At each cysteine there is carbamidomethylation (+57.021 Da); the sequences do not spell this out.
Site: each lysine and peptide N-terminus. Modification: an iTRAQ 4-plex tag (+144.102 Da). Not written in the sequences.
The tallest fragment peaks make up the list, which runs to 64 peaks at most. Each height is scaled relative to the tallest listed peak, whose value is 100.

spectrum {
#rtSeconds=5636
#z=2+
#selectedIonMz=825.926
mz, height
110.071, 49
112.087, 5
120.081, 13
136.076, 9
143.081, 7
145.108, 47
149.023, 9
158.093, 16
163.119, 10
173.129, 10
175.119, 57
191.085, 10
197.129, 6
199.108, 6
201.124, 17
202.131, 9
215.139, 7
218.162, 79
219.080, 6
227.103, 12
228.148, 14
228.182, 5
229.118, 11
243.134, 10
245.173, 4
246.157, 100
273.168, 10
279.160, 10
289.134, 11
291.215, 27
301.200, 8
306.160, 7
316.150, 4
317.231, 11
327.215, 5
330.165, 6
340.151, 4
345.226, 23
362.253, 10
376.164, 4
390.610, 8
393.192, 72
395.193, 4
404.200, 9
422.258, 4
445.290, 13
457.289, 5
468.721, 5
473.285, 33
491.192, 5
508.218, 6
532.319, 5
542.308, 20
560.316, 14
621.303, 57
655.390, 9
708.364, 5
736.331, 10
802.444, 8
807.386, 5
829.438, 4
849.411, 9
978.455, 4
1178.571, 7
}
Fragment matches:
  246.157 b1
  218.162 a1
  393.192 y3
  621.303 y5
  175.119 y1
  145.108 whole tag
  473.285 b3
  345.226 b2
  542.308 b4-H2O
  201.124 SL internal
  158.093 y1-NH3
  560.316 b4
  445.290 a3
  229.118 ID internal
  317.231 a2
  289.134 y2-NH3
  173.129 SL-CO internal
  736.331 y6
  191.085 SM-CO internal
  243.134 LE internal
  849.411 y7
  655.390 b5-H2O
  802.444 b6
  306.160 y2
  215.139 LE-CO internal
  1178.571 y10
  219.080 SM internal
  508.218 y4
  330.165 SLE internal
  491.192 y4-NH3
  532.319 a4
  327.215 b2-H2O
  112.087 immonium R-NH3
  376.164 y3-NH3
  316.150 LDS internal
  978.455 y8
Suggested sequence: TVQSLEIDLDSMR
Confidence in the match: 99%
Molecular formula: C66[13C]3H119N18[15N]O25S | Calculated monoisotopic mass: 1649.8416 Da | Explained intensity: 73% | Species: Homo sapiens | Precursor neutral mass: 1649.837 Da | Stretches of unproven order: none

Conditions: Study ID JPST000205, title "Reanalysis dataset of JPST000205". Sample origin: Homo sapiens. Experimental condition: strain: HCT116; material: cells; health: colorectal cancer; itraq mix: metastatic clone (116, 117) vs non-metastatic parent clone (114, 115). Protein cleavage by trypsin. Source instrument: LTQ Orbitrap Velos.